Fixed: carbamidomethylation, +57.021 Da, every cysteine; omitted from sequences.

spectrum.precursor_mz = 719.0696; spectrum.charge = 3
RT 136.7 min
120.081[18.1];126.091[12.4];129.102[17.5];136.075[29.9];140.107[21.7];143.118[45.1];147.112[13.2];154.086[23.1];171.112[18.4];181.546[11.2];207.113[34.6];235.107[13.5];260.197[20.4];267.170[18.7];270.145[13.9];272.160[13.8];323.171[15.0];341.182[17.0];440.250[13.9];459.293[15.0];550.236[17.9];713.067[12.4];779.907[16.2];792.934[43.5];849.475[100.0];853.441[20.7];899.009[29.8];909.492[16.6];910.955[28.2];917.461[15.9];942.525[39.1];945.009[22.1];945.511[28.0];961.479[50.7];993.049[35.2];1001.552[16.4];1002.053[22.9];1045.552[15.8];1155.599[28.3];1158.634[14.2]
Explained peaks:
y1: 147.112
y2: 260.197
y4: 459.293
y8: 917.461
y9: 1045.552
y10: 1158.634
y13++: 792.934
y14++: 849.475
y15++: 899.009
y16++: 942.525
y17++: 993.049
b2: 171.112
b3: 272.160
y1-H2O: 129.102
b4-H2O: 341.182
b5-H2O: 440.250
a2: 143.118
prec-H2O+++: 713.067
Possible identities: {"GLTSVINQK(prop)LKDDEVAQLK": 0.85}
PTMs: propionylation on K9
Formula: C94H163N25O32
Bond coverage: 11 of 18
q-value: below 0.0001
Protein match: L-lactate dehydrogenase B chain (LDHB, P07195)
Position in protein: 300-318
Species: Homo sapiens
Measured neutral mass: 2154.187 Da
Order not fixed by the main ion series: G1-L2, N7-K9, D12-V15, A16-Q17

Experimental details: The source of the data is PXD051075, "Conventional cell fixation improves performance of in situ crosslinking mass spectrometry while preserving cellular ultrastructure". Organisms in this study: Escherichia coli and Homo sapiens. Sample conditions: strain: A549; material: cells; treatment: 4% formaldehyde fixation; dose: 1 mM labeling reagent; time: 30 min labeling; medium: Ham's F-12K with 10% FBS. Protease for the digest: trypsin. Acquisition details: instrument Orbitrap Eclipse, fragmentation HCD.